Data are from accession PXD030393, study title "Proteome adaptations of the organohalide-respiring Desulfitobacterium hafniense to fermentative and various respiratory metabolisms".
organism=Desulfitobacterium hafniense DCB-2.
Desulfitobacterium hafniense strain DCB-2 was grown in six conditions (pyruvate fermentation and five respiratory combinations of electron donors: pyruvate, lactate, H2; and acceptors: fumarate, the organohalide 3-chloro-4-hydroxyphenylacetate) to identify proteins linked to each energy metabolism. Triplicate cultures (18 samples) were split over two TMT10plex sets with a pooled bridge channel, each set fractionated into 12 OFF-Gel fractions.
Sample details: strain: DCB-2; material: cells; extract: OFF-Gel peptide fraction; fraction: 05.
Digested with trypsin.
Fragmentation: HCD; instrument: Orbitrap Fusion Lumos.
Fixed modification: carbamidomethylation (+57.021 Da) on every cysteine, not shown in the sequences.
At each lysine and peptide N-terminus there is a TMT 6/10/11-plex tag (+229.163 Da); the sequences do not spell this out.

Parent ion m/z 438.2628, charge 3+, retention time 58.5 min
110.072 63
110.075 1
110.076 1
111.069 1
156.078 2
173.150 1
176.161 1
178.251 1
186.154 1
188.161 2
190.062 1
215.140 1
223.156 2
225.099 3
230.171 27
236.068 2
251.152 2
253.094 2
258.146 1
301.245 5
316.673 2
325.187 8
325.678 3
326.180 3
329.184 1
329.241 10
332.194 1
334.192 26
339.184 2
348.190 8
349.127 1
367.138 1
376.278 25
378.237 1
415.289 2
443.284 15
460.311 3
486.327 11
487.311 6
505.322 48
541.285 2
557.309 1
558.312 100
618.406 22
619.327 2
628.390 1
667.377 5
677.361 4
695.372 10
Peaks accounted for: 376.278: y1, 505.322: y2, 618.406: y3, 378.237: y4²⁺, 329.241: b1, 443.284: b2, 558.312: b3, 695.372: b4, 348.190: b4²⁺, 487.311: y2-H2O, 541.285: b3-NH3, 677.361: b4-H2O, 339.184: b4-H2O²⁺, 301.245: a1, 415.289: a2, 667.377: a4, 223.156: HL-CO internal, 225.099: DH-CO internal, 251.152: HL internal, 253.094: DH internal, 367.138: NDH internal, 110.072: immonium H, 230.171: intact tag
Candidate: VNDHLEK [0.99]
Formula: C52[13C]8H99N13[15N]2O17
Error: +8.6 ppm
Explained intensity: 82%
Bond coverage: 6 of 6
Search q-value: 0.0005
Source protein: Prepilin-type N-terminal cleavage/methylation domain-containing protein (Dhaf_3552, B8FQA9)
Precursor neutral mass: 1311.767 Da
Residues the ladder does not order: none